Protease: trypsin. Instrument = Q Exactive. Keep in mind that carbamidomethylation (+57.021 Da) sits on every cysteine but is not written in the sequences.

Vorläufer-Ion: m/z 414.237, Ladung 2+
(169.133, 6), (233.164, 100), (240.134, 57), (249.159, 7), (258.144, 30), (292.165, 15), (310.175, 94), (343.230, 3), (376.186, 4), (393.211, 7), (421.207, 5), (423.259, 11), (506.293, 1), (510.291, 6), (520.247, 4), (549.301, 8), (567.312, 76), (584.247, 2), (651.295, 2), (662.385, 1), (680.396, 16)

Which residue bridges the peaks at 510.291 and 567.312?
A difference of 57.021 is observed; it matches glycine (G), residue mass 57.021.

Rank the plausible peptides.
FIGSIYK
ID confidence: 99%

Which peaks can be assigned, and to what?
310.18 (y2+), 423.26 (y3+), 510.29 (y4+), 567.31 (y5+), 680.40 (y6+), 292.17 (y2-H2O+), 549.30 (y5-H2O+), 662.39 (y6-H2O+), 233.16 (a2+), 240.13 (internal-IGS-H2O), 258.14 (internal-IGS), 421.21 (internal-GSIY)

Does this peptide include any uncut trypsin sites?
No, none.

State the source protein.
ferroxidase (cp, A0A1S3KL83), residues 828 to 834.